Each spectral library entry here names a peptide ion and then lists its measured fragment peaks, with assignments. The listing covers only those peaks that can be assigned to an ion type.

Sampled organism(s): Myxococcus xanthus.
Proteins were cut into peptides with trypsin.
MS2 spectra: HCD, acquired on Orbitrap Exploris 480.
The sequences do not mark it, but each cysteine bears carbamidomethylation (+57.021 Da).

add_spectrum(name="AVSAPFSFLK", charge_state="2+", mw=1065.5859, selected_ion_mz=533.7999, x=[896.49,878.48,809.45,738.42,720.40,641.37,592.31,494.30,479.23,407.27,405.23,369.71,332.16,329.18,314.15,311.17,260.20,258.14,256.13], y=[1000,31,149,763,23,60,61,86,62,49,24,257,67,16,26,94,51,119,28], annotation=["y8","y8-H2O","y7","y6","y6-H2O","y5","internal PFSFL","y4","internal PFSF","y3","y7++","y6++","internal PFS","b4","internal PFS-H2O","b4-H2O","y2","b3","internal SAP"])
Est. probability: 0.99

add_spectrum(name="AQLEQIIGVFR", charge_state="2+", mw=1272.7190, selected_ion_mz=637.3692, x=[1074.63,961.55,944.53,943.53,832.50,815.48,704.45,683.37,628.86,592.84,591.36,570.29,478.28,442.23,371.19,322.19,313.19], y=[1000,793,78,74,592,64,388,121,61,54,544,91,568,65,136,171,235], annotation=["y9","y8","y8-H2O M+1","y8-H2O","y7","y7-NH3","y6","b6","prec-NH3++","y10-H2O++","y5","b5","y4","b4","internal QLE","y2","b3"])
Est. probability: 0.99

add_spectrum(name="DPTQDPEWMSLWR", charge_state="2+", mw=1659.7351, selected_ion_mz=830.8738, x=[1347.63,1219.56,1104.53,878.43,692.36,561.31,557.21,442.19,345.14,332.16,314.14,296.13], y=[180,376,1000,79,113,196,248,118,81,87,208,107], annotation=["y10","y9","y8","y6","y5","y4","b5","b4","internal TQD","internal MSL","b3","b3-H2O"])
Est. probability: 0.99

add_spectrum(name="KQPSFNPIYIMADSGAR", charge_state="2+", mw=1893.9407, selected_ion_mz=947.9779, x=[1638.80,1307.64,1193.60,983.46,939.47,874.92,820.40,819.90,707.31,685.33,576.28,446.20,390.21,257.16], y=[1000,213,640,185,197,142,641,512,134,144,203,180,311,163], annotation=["y15","y12","y11","y9","prec-NH3++","y16-H2O++","y8","y15++","y7","b6-NH3","y6","internal PSFN","y4","b2"])
Est. probability: 0.99